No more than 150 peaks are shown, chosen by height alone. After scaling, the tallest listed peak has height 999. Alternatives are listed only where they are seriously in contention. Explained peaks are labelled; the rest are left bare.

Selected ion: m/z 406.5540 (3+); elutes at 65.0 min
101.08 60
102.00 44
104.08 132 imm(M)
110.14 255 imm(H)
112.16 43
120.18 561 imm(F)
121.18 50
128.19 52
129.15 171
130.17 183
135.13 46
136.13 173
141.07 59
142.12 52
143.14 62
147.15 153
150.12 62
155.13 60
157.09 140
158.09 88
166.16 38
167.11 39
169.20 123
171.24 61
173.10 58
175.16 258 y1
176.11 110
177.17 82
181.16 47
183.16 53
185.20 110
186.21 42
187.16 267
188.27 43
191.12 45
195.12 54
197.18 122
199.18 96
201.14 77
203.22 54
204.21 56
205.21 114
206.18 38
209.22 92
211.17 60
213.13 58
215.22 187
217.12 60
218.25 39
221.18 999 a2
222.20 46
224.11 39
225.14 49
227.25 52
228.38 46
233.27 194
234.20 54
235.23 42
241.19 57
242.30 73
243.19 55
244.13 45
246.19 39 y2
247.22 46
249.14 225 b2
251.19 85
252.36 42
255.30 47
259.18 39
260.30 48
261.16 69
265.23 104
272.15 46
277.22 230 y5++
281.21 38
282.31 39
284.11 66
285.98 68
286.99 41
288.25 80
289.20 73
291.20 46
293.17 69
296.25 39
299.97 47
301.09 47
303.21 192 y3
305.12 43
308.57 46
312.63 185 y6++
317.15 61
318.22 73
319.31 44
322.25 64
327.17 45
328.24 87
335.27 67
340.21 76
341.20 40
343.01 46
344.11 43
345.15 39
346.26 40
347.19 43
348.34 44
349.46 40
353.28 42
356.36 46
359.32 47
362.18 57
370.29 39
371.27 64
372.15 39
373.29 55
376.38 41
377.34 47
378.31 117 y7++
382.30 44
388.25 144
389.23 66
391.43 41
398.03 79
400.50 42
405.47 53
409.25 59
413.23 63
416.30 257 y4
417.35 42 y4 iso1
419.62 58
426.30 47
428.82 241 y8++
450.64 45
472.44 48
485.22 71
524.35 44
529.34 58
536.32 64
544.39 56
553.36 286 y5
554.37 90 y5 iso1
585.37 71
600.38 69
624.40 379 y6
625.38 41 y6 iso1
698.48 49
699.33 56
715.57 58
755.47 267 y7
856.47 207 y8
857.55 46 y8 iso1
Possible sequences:
1) TFITMAHLGAR	99%
Calculated mass: 1216.6387 Da
Error: +1.2 ppm
Explained intensity: 37%
Bond coverage: 9 of 10
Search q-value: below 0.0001
Precursor neutral mass: 1216.640 Da
Residues whose order the peaks leave open: T1-F2

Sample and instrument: The sample comes from Salmonella phage SPN3US. Experimental condition: material: cells; medium: M9CA medium with glucose. Peptides were generated by digestion with trypsin. Measurements were performed with Orbitrap Fusion Lumos as the instrument. The fragment scans are low resolution (about ±0.5 m/z).